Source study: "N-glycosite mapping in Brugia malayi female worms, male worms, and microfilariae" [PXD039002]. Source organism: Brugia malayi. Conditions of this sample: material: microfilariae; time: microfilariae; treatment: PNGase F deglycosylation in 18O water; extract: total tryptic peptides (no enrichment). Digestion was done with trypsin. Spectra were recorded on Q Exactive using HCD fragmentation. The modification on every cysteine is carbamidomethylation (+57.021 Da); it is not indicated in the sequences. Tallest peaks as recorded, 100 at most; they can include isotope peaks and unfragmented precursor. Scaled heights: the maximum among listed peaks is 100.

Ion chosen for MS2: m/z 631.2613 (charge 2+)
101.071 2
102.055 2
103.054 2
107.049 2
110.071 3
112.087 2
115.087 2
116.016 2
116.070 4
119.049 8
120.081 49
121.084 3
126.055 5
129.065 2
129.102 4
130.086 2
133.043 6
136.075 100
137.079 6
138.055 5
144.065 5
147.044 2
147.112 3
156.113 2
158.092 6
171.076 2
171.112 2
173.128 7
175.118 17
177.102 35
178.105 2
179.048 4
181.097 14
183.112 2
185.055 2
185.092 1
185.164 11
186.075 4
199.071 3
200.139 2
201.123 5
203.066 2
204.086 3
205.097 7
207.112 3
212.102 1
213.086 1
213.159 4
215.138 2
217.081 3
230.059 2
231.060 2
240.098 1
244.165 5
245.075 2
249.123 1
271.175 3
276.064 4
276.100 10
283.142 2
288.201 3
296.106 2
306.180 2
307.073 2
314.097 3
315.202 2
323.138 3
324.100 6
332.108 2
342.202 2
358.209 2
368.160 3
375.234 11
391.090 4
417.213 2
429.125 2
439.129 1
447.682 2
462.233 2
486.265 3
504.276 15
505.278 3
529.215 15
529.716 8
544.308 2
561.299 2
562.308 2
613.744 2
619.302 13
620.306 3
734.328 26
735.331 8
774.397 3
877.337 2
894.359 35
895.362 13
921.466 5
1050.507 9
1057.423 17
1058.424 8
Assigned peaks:
175.118 → y1
288.201 → y2
375.234 → y3
504.276 → y4
619.302 → y5
734.328 → y6
894.359 → y7
447.682 → y7++
1057.423 → y8
529.215 → y8++
205.097 → b2
368.160 → b3
158.092 → y1-NH3
271.175 → y2-NH3
358.209 → y3-NH3
486.265 → y4-H2O
877.337 → y7-NH3
177.102 → a2
173.128 → int. SI-CO
183.112 → int. SI-H2O
199.071 → int. ES-H2O
201.123 → int. SI
203.066 → int. DD-CO
217.081 → int. ES
231.060 → int. DD
245.075 → int. DE
276.064 → int. CD
296.106 → int. YC-CO
314.097 → int. DES-H2O
324.100 → int. YC
332.108 → int. DES
391.090 → int. CDD
439.129 → int. YCD
102.055 → Imm-E
112.087 → Imm-R-NH3
120.081 → Imm-F
133.043 → Imm-C(cam)
136.075 → Imm-Y
121.084 → Imm-F iso1
137.079 → Imm-Y iso1
178.105 → a2 iso1
505.278 → y4 iso1
529.716 → y8++ iso1
620.306 → y5 iso1
735.331 → y6 iso1
895.362 → y7 iso1
1058.424 → y8 iso1
Proposed peptide: GFYCDDESIR [99%]
Modifications: only the fixed ones
Theoretical neutral mass: 1260.5081 Da
Error: -0.0 ppm
Matched intensity: 73%
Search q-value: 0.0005
Measured neutral mass: 1260.508 Da
Stretches of unproven order: G1-F2